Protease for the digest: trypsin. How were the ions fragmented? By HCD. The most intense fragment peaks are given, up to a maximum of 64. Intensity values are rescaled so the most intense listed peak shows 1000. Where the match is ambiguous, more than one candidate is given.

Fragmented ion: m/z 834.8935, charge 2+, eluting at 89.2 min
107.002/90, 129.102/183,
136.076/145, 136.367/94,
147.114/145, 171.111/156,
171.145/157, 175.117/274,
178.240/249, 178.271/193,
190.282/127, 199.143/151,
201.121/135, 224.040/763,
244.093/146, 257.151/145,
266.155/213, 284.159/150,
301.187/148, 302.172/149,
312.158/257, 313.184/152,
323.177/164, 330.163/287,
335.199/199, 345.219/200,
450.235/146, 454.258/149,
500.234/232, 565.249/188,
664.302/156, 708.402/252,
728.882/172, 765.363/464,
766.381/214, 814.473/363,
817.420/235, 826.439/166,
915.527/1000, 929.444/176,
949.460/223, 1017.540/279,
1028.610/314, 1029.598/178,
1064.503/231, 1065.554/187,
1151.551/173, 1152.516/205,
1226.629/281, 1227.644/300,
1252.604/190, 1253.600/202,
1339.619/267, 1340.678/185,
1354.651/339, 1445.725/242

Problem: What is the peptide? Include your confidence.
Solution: (ac)-SSLSTSDLASLDDTSK (0.99)

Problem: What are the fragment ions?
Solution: y1-H2O = 129.102, y1 = 147.114, a3 = 302.172, b3-H2O = 312.158, b3 = 330.163, y3 = 335.199, b5-H2O = 500.234, y5 = 565.249, y7 = 765.363, y10 = 1064.503, y11 = 1151.551, y12 = 1252.604, y12 13C = 1253.600, y13 = 1339.619

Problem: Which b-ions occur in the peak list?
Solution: b3.

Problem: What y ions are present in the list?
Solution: y1, y3, y5, y7, y10, y11, y12 and y13.

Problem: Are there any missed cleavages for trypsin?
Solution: No, none.